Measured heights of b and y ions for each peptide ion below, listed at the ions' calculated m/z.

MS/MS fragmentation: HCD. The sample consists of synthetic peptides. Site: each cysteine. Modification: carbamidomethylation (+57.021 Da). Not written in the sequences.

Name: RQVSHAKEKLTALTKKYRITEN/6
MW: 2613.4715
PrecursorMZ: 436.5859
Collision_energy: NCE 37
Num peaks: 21
133.061 41 y1
236.137 5 b4²⁺
285.167 65 b2
304.667 53 b5²⁺
340.185 17 b6²⁺
355.537 15 b9³⁺
384.235 59 b3
393.232 24 b10³⁺
404.233 27 b7²⁺
426.914 6 b11³⁺
450.593 5 b12³⁺
468.754 30 b8²⁺
471.267 100 b4
488.288 8 b13³⁺
532.802 27 b9²⁺
589.344 23 b10²⁺
608.326 35 b5
675.386 9 b12²⁺
679.363 26 b6
807.458 16 b7
936.501 10 b8

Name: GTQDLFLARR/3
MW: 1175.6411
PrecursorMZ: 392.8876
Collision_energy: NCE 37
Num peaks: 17
159.076 20 b2
166.114 1 y2²⁺
175.119 83 y1
201.632 5 y3²⁺
258.174 24 y4²⁺
331.220 3 y2
331.708 56 y5²⁺
388.250 100 y6²⁺
402.162 1 b4
402.257 14 y3
445.764 35 y7²⁺
509.793 18 y8²⁺
515.341 13 y4
560.317 1 y9²⁺
662.410 8 y5
775.494 2 y6
890.521 1 y7

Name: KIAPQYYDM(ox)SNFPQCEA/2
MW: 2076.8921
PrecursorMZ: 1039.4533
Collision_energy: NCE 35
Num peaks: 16
219.098 5 y2
242.186 20 b2
313.223 28 b3
379.128 65 y3
507.187 10 y4
538.335 9 b5
604.240 100 y5
701.398 12 b6
737.837 5 b12²⁺
751.308 15 y6
864.461 12 b7
979.488 7 b8
1126.524 4 b9
1213.556 3 b10
1327.599 5 b11
1474.667 4 b12

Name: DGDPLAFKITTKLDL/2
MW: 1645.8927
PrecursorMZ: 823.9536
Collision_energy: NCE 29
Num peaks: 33
132.102 3 y1
173.056 7 b2
247.129 9 y2
288.083 18 b3
360.213 5 y3
385.135 22 b4
466.295 1 y8²⁺
488.308 11 y4
498.219 16 b5
539.829 1 y9²⁺
569.257 31 b6
575.348 4 y10²⁺
589.356 8 y5
631.890 1 y11²⁺
644.351 5 b12²⁺
680.416 100 y12²⁺
690.403 13 y6
700.893 29 b13²⁺
716.325 18 b7
737.929 4 y13²⁺
758.406 37 b14²⁺
766.440 11 y14²⁺
803.487 11 y7
844.420 2 b8
931.582 13 y8
957.504 10 b9
1078.651 16 y9
1149.688 13 y10
1159.599 5 b11
1262.772 3 y11
1287.694 5 b12
1359.825 3 y12
1400.778 1 b13

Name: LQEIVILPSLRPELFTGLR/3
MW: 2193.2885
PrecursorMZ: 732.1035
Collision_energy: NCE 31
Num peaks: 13
175.119 2 y1
242.150 36 b2
371.193 33 b3
484.277 8 b4
583.345 5 b5
693.399 34 y12²⁺
696.429 3 b6
749.941 32 y13²⁺
806.483 67 y14²⁺
856.017 79 y15²⁺
912.559 42 y16²⁺
932.520 2 y8
977.080 100 y17²⁺

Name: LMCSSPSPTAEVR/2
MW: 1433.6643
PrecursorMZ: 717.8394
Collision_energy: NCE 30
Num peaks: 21
175.119 4 y1
245.132 10 b2
274.187 6 y2
336.687 1 y6²⁺
403.230 2 y3
405.162 13 b3
428.730 4 y8²⁺
472.246 3 y9²⁺
474.267 2 y4
492.194 1 b4
575.315 1 y5
579.227 1 b5
595.777 4 y11²⁺
661.297 2 y12²⁺
672.367 16 y6
759.400 7 y7
856.452 100 y8
943.484 26 y9
1030.516 34 y10
1190.547 26 y11
1321.588 1 y12

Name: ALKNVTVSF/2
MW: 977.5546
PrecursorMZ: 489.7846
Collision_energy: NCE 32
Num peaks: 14
166.086 87 y1
185.128 6 b2
253.118 100 y2
313.223 3 b3
314.195 4 b6²⁺
352.187 3 y3
407.245 3 b8²⁺
427.266 8 b4
526.335 17 b5
552.303 1 y5
627.382 21 b6
726.451 19 b7
794.441 12 y7
813.483 7 b8

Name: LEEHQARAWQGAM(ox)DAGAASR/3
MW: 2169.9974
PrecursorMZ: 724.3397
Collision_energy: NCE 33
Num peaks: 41
175.119 17 y1
243.134 49 b2
262.151 7 y2
333.188 12 y3
372.177 8 b3
397.677 8 y8²⁺
404.225 7 y4
432.720 14 b7²⁺
461.247 48 y5
468.238 19 b8²⁺
509.235 25 b4
525.735 9 y11²⁺
532.284 100 y6
561.278 24 b9²⁺
625.307 48 b10²⁺
637.294 15 b5
647.311 61 y7
653.818 36 b11²⁺
689.337 32 b12²⁺
708.331 7 b6
732.344 17 y14²⁺
762.854 7 b13²⁺
767.863 48 y15²⁺
794.346 23 y8
820.368 14 b14²⁺
831.892 81 y16²⁺
855.886 3 b15²⁺
864.432 4 b7
865.383 11 y9
884.397 7 b16²⁺
900.421 40 y17²⁺
919.916 3 b17²⁺
922.405 41 y10
935.469 12 b8
964.943 32 y18²⁺
1029.464 7 y19²⁺
1050.463 11 y11
1121.549 17 b9
1236.543 3 y12
1249.607 10 b10
1377.666 3 b12

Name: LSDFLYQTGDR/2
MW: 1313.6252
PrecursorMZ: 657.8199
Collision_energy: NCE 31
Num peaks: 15
175.119 14 y1
201.123 13 b2
290.146 2 y2
316.150 26 b3
347.167 8 y3
370.172 1 y6²⁺
448.215 18 y4
463.219 13 b4
500.248 1 y8²⁺
576.274 29 y5
739.337 100 y6
852.421 48 y7
999.489 23 y8
1114.516 30 y9
1201.548 23 y10

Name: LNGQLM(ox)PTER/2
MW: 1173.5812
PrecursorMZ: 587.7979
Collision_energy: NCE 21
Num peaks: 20
175.119 6 y1
228.134 37 b2
285.156 9 b3
304.162 3 y2
381.694 2 y6²⁺
405.209 2 y3
413.214 18 b4
445.724 6 y7²⁺
474.234 24 y8²⁺
502.262 100 y4
526.298 11 b5
531.256 26 y9²⁺
649.297 49 y5
673.334 25 b6
762.381 44 y6
871.434 1 b8
890.440 8 y7
947.461 54 y8
1000.477 2 b9
1061.504 5 y9

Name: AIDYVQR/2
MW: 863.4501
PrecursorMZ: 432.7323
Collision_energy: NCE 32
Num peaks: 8
175.119 11 y1
185.128 13 b2
300.155 6 b3
303.178 6 y2
402.246 11 y3
565.309 35 y4
680.336 100 y5
793.420 2 y6

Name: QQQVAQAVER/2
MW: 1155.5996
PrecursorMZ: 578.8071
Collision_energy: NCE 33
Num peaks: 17
175.119 17 y1
257.124 20 b2
301.666 1 y5²⁺
304.162 10 y2
337.185 1 y6²⁺
385.183 6 b3
403.230 10 y3
450.749 1 y8²⁺
474.267 26 y4
484.251 1 b4
555.289 1 b5
602.326 31 y5
673.363 100 y6
683.347 1 b6
772.431 42 y7
900.490 46 y8
1028.548 2 y9

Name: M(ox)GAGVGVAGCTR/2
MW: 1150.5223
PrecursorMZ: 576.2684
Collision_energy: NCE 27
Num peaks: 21
175.119 2 y1
205.064 23 b2
276.101 22 b3
276.167 1 y2
333.123 14 b4
410.211 1 y8²⁺
432.191 18 b5
436.197 1 y3
438.721 1 y9²⁺
474.240 1 y10²⁺
489.213 3 b6
493.219 16 y4
564.256 34 y5
588.281 4 b7
659.318 3 b8
663.324 12 y6
720.346 100 y7
819.414 13 y8
876.436 51 y9
947.473 9 y10
1004.494 7 y11

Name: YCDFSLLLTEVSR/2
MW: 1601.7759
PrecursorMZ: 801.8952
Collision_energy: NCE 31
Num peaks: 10
175.119 90 y1
324.101 31 b2
439.128 59 b3
591.310 43 y5
704.394 91 y6
817.478 71 y7
930.562 57 y8
1017.594 77 y9
1164.662 58 y10
1279.689 100 y11